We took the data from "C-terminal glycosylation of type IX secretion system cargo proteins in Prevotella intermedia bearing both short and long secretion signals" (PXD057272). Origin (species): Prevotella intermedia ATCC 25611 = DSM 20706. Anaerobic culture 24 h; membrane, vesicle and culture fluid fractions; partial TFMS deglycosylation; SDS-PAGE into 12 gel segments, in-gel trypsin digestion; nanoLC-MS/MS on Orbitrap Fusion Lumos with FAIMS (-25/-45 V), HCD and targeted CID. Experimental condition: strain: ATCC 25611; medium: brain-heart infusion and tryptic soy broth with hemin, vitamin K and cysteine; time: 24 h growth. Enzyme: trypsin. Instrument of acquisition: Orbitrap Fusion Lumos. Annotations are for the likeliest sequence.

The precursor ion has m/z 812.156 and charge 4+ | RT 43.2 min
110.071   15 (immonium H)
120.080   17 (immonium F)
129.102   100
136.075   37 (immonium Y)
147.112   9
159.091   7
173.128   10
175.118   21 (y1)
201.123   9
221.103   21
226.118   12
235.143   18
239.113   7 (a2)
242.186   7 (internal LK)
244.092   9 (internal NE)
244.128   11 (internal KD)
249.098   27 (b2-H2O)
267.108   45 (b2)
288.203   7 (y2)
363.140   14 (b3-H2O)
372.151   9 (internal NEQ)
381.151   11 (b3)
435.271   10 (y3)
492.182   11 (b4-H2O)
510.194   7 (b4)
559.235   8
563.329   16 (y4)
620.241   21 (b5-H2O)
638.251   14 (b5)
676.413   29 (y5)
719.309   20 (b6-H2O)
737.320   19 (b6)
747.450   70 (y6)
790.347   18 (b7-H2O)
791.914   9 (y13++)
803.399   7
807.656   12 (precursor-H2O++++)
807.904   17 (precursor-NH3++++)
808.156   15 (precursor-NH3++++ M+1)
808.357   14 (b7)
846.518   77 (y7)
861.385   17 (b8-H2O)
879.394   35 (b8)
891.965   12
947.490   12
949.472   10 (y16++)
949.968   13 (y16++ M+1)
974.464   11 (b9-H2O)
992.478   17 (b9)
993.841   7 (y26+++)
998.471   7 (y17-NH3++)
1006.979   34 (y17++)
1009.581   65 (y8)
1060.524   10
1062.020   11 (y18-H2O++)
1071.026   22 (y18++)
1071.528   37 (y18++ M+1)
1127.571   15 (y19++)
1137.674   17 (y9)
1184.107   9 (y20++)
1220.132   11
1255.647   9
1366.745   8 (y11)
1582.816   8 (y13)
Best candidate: EHNEQVAAILKDDEASENDKYVALQFLR, almost certain
Mods: none
Elemental formula: C141H221N39O49
Calculated monoisotopic mass: 3244.6000 Da
Matched intensity: 79%
Order taken from the database: E1-H2, D13-A15, S16-E17, N18-D19